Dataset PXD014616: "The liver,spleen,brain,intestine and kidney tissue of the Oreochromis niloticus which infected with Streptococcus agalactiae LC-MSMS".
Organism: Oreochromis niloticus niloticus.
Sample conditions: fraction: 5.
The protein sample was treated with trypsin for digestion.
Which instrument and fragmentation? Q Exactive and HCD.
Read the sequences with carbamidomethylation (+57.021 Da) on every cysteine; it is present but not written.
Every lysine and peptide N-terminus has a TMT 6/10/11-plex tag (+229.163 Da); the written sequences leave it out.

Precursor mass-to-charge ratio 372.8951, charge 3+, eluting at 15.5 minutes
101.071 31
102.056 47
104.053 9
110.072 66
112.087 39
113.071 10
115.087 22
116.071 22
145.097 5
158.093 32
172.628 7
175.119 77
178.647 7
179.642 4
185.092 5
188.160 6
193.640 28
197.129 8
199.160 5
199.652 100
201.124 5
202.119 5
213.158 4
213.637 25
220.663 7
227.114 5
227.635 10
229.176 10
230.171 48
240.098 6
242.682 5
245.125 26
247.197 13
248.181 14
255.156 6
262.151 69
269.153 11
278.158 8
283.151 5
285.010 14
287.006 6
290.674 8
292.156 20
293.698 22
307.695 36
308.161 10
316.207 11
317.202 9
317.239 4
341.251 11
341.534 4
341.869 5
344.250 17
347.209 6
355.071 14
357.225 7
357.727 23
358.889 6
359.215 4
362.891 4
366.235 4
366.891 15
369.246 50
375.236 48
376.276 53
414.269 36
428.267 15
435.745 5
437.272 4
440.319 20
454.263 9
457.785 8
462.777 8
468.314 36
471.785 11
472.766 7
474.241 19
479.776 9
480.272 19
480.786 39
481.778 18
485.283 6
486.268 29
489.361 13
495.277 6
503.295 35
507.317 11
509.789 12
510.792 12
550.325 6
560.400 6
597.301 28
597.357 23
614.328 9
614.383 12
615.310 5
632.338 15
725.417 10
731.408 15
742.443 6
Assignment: RVEQLSR
Confidence in the match: firm
Mods: only the fixed ones; Formula: C44[13C]4H86N15[15N]O14; Calculated mass: 1115.6614 Da; Mass error: +1.9 ppm; Share of listed intensity explained: 43%; Bond coverage: 6 of 6; From protein: CCAAT enhancer binding protein beta (CEBPB, I3KZ92); Organism: Oreochromis niloticus; Precursor neutral mass: 1115.663 Da; Residues the ladder does not order: none
Labelled peaks: y1 = 175.119, y2 = 262.151, y3 = 375.236, y4 = 503.295, y5 = 632.338, y6 = 731.408, b1²⁺ = 193.640, b3 = 614.383, b3²⁺ = 307.695, b4 = 742.443, b5²⁺ = 428.267, b6²⁺ = 471.785, y1-NH3 = 158.093, y2-NH3 = 245.125, y3-H2O = 357.225, y4-H2O = 485.283, y4-NH3 = 486.268, y5-H2O = 614.328, y5-NH3 = 615.310, y5-NH3²⁺ = 308.161, b2-NH3 = 468.314, b3-NH3 = 597.357, b4-NH3 = 725.417, b6-H2O²⁺ = 462.777, parent-H2O³⁺ = 366.891, imm(Q) = 101.071, imm(E) = 102.056, imm(R-NH3) = 112.087, whole tag = 230.171